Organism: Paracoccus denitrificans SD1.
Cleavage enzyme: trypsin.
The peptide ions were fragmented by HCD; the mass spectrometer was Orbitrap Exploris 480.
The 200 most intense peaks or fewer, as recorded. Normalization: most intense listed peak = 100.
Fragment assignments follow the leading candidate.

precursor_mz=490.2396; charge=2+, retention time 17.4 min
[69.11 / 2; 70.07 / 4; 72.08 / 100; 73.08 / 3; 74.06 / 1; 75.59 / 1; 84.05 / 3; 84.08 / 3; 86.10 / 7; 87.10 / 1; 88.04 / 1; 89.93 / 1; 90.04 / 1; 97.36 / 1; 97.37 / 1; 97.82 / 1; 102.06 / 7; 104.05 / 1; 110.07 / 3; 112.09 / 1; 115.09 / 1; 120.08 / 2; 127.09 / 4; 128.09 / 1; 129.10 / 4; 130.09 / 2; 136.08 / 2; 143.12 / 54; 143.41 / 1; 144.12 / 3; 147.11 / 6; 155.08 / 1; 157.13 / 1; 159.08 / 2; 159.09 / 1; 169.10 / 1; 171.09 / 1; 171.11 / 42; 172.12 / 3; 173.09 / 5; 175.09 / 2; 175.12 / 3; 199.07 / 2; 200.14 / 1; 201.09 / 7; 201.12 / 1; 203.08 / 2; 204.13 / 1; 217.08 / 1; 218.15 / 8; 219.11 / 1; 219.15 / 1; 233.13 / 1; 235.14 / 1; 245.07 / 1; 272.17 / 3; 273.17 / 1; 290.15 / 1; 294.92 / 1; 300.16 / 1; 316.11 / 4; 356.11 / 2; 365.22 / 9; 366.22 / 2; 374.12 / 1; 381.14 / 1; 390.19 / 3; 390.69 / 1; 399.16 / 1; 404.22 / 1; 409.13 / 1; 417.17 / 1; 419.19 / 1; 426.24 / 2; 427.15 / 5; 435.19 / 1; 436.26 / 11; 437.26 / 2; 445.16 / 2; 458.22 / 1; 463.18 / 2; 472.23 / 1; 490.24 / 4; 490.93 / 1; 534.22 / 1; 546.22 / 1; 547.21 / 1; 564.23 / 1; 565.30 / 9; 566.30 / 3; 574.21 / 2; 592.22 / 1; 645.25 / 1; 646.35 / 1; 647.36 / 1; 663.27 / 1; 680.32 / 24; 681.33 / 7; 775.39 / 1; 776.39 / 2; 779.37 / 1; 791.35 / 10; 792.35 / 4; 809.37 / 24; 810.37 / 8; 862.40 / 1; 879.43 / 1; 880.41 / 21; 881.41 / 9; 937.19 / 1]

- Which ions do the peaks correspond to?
  72.08 is Imm-V, 73.08 is Imm-V isotope, 84.05 is Imm-E-H2O, 84.08 is Imm-K-NH3, 102.06 is Imm-E, 120.08 is Imm-F, 129.10 is y1-H2O+, 130.09 is y1-NH3+, 143.12 is a2+, 144.12 is a2+ isotope, 147.11 is y1+, 171.11 is b2+, 172.12 is b2+ isotope, 173.09 is int. AE-CO, 200.14 is y2-H2O+, 201.09 is int. AE, 201.12 is y2-NH3+, 217.08 is int. EN[Deamidated]-CO, 218.15 is y2+, 219.11 is int. AF, 219.15 is y2+ isotope, 245.07 is int. EN[Deamidated], 290.15 is int. AFA, 300.16 is b3+, 316.11 is int. AEN[Deamidated], 356.11 is int. EN[Deamidated]E-H2O, 365.22 is y3+, 366.22 is y3+ isotope, 374.12 is int. EN[Deamidated]E, 419.19 is int. EAFA, 436.26 is y4+, 437.26 is y4+ isotope, 445.16 is int. AEN[Deamidated]E, 463.18 is int. N[Deamidated]EAF, 490.24 is p++, 565.30 is y5+, 566.30 is y5+ isotope, 680.32 is y6+, 681.33 is y6+ isotope, 791.35 is y7-H2O+, 792.35 is y7-H2O+ isotope, 809.37 is y7+, 810.37 is y7+ isotope, 862.40 is y8-H2O+, 880.41 is y8+, 881.41 is y8+ isotope

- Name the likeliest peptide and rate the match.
  VAEN[Deamidated]EAFAK (confidence 99%)

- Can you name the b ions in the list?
  b2 and b3.

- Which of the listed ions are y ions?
  y1, y2, y3, y4, y5, y6, y7 and y8.

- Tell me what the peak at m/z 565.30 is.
  The m/z 565.30 peak is y5+, meaning the last 5 residues (EAFAK), charge 1+.

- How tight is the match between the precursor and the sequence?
  -1.2 ppm, based on a calculated m/z of 490.2402.